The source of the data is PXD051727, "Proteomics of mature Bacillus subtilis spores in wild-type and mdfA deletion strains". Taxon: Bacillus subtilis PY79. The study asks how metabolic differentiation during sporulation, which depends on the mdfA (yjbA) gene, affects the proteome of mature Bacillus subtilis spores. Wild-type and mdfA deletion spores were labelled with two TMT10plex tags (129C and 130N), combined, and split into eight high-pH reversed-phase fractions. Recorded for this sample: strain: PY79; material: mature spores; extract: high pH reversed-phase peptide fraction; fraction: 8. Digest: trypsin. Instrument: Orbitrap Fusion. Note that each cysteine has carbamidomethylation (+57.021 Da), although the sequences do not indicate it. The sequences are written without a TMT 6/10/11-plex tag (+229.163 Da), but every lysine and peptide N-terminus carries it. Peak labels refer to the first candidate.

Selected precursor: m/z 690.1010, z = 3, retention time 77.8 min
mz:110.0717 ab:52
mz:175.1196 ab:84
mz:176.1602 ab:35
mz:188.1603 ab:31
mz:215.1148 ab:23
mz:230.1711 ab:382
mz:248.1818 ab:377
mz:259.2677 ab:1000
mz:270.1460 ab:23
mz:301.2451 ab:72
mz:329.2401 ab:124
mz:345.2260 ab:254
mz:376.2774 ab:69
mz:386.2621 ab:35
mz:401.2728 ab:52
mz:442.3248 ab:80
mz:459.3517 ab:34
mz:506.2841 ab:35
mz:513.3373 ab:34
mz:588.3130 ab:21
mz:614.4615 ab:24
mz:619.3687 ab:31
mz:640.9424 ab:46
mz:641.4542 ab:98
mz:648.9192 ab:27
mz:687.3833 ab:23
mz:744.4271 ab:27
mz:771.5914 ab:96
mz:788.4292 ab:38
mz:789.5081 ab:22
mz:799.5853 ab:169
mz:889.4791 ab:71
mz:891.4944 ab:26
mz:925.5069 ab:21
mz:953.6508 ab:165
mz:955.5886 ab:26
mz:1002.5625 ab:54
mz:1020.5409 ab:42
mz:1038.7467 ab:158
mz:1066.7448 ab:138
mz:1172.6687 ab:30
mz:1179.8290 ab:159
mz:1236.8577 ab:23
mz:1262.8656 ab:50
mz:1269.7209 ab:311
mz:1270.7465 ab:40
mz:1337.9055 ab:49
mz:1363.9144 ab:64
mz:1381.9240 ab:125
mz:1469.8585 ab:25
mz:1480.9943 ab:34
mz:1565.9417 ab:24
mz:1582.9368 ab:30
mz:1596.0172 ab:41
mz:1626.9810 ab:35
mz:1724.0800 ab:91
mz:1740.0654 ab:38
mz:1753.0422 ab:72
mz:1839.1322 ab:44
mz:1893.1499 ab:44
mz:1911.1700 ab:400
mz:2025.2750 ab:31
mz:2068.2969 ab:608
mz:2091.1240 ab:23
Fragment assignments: 175.1196 y1 +R, 345.2260 y3 +IG, 588.3130 y5 +QD, 687.3833 y6 +V, 788.4292 y7 +T, 889.4791 y8 +T, 1002.5625 y9 +L, 1172.6687 y11 +GL, 1269.7209 y12 +P, 1626.9810 y13 +K, 1740.0654 y14 +L, 329.2401 b1 +V, 442.3248 b2 +L, 799.5853 b3 +K, 953.6508 b5 +PG, 1066.7448 b6 +L, 1179.8290 b7 +L, 640.9424 b8++ +T, 1381.9240 b9 +T, 1480.9943 b10 +V, 1724.0800 b12 +QD, 215.1148 y2-NH3, 1262.8656 b8-H2O, 1363.9144 b9-H2O, 301.2451 a1, 771.5914 a3, 1038.7467 a6, 2068.2969 precursor, 230.1711 intact tag
Possible peptides:
  VLKPGLLTTVQDIGR, probability 99%
Molecular formula: C88[13C]8H168N22[15N]2O25
Precursor mass error: -0.5 ppm
Matched intensity: 54%
Organism: Bacillus subtilis
Order not fixed by the main ion series: Q11-D12, I13-G14